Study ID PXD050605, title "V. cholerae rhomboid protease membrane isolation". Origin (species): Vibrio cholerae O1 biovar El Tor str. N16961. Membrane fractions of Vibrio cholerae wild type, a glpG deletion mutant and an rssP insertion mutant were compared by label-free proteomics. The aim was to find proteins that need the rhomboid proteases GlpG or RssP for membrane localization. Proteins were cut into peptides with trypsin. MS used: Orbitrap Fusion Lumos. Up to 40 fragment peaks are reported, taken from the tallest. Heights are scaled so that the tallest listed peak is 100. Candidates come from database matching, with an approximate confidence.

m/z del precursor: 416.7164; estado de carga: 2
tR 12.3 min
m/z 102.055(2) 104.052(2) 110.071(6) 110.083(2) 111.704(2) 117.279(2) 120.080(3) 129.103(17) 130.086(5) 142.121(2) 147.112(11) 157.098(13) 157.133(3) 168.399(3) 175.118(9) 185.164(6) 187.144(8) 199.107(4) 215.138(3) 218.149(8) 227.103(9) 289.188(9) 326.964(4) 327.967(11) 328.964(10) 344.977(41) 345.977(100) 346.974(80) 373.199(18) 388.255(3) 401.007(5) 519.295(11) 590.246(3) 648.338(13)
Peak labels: 102.055: E immonium | 104.052: M immonium | 129.103: y1-H2O | 130.086: y1-NH3 | 147.112: y1 | 157.098: a2 | 218.149: y2 | 289.188: y3 | 373.199: y7(2+) | 388.255: y4 | 519.295: y5 | 648.338: y6
Interpretation: SPEMVAAK
Probability correct: 99%
Modifications: none; Monoisotopic mass: 831.4160 Da; Backbone bonds with an ion: 7 of 7; Source protein: Small ribosomal subunit protein uS5 (rpsE, Q9KP01); Species: Vibrio cholerae; Measured neutral mass: 831.418 Da